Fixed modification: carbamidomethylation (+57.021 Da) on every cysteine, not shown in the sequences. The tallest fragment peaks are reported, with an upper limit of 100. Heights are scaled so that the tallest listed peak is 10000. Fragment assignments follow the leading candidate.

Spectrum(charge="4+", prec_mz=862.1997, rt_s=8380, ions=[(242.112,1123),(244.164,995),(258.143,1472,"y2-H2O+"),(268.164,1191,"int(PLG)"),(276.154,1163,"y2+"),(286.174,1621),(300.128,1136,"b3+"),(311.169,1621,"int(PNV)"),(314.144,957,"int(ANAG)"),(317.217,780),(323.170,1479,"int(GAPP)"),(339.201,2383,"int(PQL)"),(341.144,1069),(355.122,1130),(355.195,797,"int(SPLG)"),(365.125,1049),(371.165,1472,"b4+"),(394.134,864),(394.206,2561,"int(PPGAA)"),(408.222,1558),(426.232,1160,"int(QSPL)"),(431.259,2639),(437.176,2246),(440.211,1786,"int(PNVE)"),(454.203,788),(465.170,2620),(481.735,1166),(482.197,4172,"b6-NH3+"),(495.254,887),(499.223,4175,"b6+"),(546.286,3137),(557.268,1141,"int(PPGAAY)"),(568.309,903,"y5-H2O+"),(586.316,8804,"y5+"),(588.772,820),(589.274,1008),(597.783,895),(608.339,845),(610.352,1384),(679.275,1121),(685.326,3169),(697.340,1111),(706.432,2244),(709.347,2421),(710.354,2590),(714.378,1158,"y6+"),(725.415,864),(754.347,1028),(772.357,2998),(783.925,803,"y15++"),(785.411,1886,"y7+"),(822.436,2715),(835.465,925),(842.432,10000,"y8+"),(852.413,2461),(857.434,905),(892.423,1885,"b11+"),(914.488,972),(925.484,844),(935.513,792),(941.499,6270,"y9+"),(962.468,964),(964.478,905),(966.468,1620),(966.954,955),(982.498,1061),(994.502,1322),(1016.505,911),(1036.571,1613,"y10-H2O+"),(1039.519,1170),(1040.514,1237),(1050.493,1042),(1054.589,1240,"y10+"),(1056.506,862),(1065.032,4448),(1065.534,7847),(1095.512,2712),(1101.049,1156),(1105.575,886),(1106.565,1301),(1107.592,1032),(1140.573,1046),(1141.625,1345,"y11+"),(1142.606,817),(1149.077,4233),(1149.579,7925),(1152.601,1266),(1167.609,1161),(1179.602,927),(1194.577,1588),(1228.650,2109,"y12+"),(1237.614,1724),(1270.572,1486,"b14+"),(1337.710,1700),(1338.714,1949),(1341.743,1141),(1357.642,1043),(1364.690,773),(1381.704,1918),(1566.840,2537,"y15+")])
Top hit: NANAGAPPGAAYQSPLGLSAAPQLSSLVGAQPNVEK [90%]
Modifications: none | Precursor mass error: +1.7 ppm | Protein's organism: Sparus aurata | Measured neutral mass: 3444.770 Da

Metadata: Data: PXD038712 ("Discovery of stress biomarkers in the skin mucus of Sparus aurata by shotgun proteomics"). Source species: Sparus aurata. Sample conditions: material: skin mucus; treatment: hypoxia. Digestion protease: trypsin. What were the spectra measured on? Q Exactive.